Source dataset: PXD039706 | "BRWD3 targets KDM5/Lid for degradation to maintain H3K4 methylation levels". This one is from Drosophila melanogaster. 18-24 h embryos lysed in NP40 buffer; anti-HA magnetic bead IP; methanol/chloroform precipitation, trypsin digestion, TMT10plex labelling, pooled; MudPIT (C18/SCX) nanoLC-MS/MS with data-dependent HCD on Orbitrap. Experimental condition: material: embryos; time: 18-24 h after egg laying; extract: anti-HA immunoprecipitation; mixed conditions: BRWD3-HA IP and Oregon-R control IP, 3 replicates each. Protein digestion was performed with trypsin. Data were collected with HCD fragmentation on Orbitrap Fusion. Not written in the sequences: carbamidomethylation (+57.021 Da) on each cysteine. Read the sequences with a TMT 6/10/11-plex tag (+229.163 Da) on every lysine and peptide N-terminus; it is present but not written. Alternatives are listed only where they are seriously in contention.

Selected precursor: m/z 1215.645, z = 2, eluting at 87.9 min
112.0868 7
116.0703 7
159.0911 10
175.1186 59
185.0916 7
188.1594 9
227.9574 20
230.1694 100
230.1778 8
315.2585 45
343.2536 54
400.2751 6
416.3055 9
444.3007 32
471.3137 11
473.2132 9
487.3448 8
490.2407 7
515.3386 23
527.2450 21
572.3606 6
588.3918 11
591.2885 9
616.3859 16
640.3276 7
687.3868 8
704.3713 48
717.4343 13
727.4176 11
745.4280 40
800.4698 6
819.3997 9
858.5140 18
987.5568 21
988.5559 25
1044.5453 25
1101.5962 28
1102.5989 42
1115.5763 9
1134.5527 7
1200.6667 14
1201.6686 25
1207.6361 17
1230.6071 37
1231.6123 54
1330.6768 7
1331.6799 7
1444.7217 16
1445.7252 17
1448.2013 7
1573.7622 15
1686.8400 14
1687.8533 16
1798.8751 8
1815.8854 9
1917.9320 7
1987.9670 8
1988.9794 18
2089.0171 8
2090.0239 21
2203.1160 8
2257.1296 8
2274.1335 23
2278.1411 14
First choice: LTATELENVPSLNDITWER
Confidence: very high, 99%
Lower-ranked matches: nothing close
PTMs: only the fixed ones | Elemental formula: C104[13C]4H173N26[15N]O36 | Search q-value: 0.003 | Cleavage: one end was not made by the enzyme | Order taken from the database: P10-N13, W17-E18
Annotated peaks: 230.1694 -> intact tag; 175.1186 -> y1; 1231.6123 -> y10 isotope; 343.2536 -> b1; 704.3713 -> y5; 315.2585 -> a1; 745.4280 -> b5; 1230.6071 -> y10; 444.3007 -> b2; 1101.5962 -> b8; 988.5559 -> b7 isotope; 515.3386 -> b3; 527.2450 -> internal PSLND; 987.5568 -> b7; 858.5140 -> b6; 616.3859 -> b4; 1200.6667 -> b9; 717.4343 -> a5; 588.3918 -> a4; 727.4176 -> b5-H2O; 159.0911 -> imm(W); 591.2885 -> y4; 819.3997 -> y6; 416.3055 -> a2; 473.2132 -> y3-NH3; 487.3448 -> a3; 490.2407 -> y3; 640.3276 -> internal PSLNDI; 112.0868 -> imm(R-NH3); 185.0916 -> internal PS